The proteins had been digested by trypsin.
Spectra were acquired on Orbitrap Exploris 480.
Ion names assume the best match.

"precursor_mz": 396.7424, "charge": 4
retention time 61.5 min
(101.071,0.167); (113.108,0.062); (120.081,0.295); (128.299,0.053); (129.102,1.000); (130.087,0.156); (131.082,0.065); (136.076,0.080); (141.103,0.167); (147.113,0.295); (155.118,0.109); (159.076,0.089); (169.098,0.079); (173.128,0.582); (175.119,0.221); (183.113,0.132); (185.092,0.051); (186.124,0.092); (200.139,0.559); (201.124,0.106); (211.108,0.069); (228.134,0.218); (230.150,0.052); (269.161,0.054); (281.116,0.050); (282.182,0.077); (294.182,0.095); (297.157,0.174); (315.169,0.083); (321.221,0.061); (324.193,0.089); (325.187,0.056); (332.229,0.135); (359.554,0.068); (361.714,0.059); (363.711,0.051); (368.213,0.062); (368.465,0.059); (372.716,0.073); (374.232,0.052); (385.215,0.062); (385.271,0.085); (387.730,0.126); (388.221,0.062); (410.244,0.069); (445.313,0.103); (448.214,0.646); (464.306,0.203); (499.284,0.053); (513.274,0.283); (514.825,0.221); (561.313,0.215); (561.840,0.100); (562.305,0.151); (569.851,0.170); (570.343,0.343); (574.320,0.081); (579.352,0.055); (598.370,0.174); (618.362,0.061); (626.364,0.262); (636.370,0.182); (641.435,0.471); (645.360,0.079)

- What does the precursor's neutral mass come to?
  Evaluating 4 × (m/z − 1.00728) gives 1582.940 Da.

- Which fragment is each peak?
  147.113 is y1 +K, 332.229 is y2 +K[Carbamidomethyl], 445.313 is y3 +L, 641.435 is y5 +PV, 321.221 is y5^2, 385.271 is y6^2 +K, 464.306 is y8^2 +GT, 514.825 is y9^2 +T, 228.134 is b2 +NL, 315.169 is b3 +S, 129.102 is y1-H2O, 130.087 is y1-NH3, 569.851 is y10-H2O^2, 570.343 is y10-NH3^2, 211.108 is b2-NH3, 297.157 is b3-H2O, 410.244 is b4-H2O, 561.313 is b11-H2O^2, 618.362 is b12-NH3^2, 200.139 is a2, 388.221 is int TGTK, 101.071 is imm Q

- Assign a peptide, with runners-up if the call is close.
  NLSLQTGTKPVLK[Carbamidomethyl]K [probable]

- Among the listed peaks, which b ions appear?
  b2 and b3.

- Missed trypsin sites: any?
  No missed sites.

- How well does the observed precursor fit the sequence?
  Since the calculated m/z is 396.7424, the error works out to -0.1 ppm.